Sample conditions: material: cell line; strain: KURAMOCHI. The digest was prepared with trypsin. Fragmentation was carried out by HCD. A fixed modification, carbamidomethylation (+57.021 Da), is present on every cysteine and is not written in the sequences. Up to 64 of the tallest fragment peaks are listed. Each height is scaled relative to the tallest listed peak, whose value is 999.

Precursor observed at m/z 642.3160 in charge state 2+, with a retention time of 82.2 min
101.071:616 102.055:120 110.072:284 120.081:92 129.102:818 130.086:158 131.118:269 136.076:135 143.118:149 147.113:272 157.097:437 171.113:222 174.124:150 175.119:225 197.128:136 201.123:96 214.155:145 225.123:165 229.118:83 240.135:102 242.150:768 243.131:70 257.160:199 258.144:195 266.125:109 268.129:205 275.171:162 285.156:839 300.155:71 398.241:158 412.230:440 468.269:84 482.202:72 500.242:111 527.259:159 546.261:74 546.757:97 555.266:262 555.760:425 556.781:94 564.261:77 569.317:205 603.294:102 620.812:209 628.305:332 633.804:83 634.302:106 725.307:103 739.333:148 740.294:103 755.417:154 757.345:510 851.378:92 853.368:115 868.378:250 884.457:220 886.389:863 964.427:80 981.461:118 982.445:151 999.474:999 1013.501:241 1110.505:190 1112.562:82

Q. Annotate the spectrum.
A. 147.11 (y1), 275.17 (y2), 412.23 (y3), 527.26 (y4), 628.31 (y5), 757.35 (y6), 886.39 (y7), 999.47 (y8), 500.24 (y8(2+)), 157.10 (b1), 285.16 (b2), 398.24 (b3), 130.09 (y1-NH3), 258.14 (y2-NH3), 739.33 (y6-H2O), 868.38 (y7-H2O), 981.46 (y8-H2O), 982.45 (y8-NH3), 1110.51 (y9-NH3), 555.27 (y9-H2O(2+)), 555.76 (y9-NH3(2+)), 268.13 (b2-NH3), 129.10 (a1), 257.16 (a2), 633.80 (parent-NH3(2+)), 214.16 (internal QL-CO), 242.15 (internal QL), 266.13 (internal HQ), 482.20 (internal TDHQ), 101.07 (Imm-Q), 102.06 (Imm-E), 110.07 (Imm-H), 634.30 (parent-NH3(2+) M+1)

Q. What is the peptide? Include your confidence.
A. [Carbamyl]-LQLEETDHQK
Est. probability: 99%
Other candidates: n/a